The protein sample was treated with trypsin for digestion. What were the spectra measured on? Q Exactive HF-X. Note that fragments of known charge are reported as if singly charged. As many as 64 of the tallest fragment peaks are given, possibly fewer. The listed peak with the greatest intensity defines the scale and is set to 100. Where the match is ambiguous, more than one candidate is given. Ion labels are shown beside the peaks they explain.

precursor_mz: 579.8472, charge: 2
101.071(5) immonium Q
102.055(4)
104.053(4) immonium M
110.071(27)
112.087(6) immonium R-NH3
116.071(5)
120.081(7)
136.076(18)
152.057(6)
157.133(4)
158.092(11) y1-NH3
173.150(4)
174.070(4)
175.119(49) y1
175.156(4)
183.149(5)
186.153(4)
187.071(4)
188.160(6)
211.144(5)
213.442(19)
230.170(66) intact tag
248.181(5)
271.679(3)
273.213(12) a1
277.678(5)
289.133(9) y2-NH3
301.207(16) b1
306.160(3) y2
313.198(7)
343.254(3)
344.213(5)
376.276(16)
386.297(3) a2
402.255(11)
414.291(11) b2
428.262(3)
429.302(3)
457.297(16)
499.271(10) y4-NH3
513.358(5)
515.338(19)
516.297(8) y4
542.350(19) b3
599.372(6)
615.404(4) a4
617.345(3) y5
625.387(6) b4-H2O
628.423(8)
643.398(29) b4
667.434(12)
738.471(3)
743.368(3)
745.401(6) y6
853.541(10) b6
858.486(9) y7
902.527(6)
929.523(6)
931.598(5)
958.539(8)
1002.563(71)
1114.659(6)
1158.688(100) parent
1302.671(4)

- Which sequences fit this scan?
  [+229.1629]-ALQTPLMR (very strong, 99%)

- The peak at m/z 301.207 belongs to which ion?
  m/z 301.207: b1, the first residue (A), charge 1+.

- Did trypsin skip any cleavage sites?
  Missed sites: 0.

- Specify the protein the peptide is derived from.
  Malonyl-CoA decarboxylase, mitochondrial (MLYCD, O95822), residues 393 to 400.